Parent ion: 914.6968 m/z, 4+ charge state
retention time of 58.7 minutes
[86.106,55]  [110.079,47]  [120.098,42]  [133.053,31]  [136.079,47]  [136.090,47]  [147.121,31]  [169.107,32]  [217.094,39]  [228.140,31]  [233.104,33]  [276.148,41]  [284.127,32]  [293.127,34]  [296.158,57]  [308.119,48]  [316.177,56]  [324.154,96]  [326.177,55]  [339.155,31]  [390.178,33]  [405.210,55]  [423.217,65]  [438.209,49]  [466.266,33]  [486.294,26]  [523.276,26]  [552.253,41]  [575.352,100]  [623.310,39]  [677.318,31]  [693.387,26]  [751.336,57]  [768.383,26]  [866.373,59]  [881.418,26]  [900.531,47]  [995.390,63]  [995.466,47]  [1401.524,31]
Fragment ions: {"575.352": "y5", "552.253": "b4", "866.373": "b7 +AQD", "438.209": "VNSH internal"}
Best hit: HWVEAQDEYENLFC[+57.0215]VVNSHAITLPIDPAFLK 0.60 or anything else 0.40
Measured neutral mass: 3654.758 Da

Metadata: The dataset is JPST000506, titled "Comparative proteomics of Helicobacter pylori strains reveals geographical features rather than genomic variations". Recorded for this sample: organism: Helicobacter pylori. For digestion, trypsin was used.